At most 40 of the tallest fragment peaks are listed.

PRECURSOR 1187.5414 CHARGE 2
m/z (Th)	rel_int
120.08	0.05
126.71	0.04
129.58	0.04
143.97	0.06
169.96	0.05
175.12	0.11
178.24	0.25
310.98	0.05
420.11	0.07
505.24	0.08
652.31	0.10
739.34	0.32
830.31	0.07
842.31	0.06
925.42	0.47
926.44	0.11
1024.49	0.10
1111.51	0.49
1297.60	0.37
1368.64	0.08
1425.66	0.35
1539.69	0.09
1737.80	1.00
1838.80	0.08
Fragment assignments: imm(F) = 120.08; y_1 = 175.12; y_4 = 505.24; y_5 = 652.31; y_6 = 739.34; y_7 = 925.42; y_8 = 1024.49; y_9 = 1111.51; y_10 = 1297.60; y_11 = 1368.64; y_12 = 1425.66; y_13 = 1539.69; y_15 = 1737.80
Peptide call: VFSSDTPTNGAWSVWSFSQDR
Probability correct: 99%
Modifications: none
Elemental formula: C106H148N28O35
Calculated monoisotopic mass: 2373.0662 Da
Intensity explained: 80%
Cleavages seen: 12 of 20
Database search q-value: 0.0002
Protein match: Gem-associated protein 5-like (LOC113507272, A0A7E5WYK4)
Species: Trichoplusia ni
Measured neutral mass: 2373.068 Da
Order not fixed by the main ion series: V1-T6, P7-T8, S18-D20

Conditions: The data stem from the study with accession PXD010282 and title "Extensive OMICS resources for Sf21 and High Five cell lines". Species listed for the study: Spodoptera frugiperda and Trichoplusia ni. Experimental condition: strain: High Five; material: cells; extract: tryptic peptides, high pH reversed-phase prefractionated; method: MaxQuant Andromeda peak list, HCD FTMS. For digestion, trypsin was used. Where isotope peaks gave a fragment's charge, it was converted to its singly charged m/z.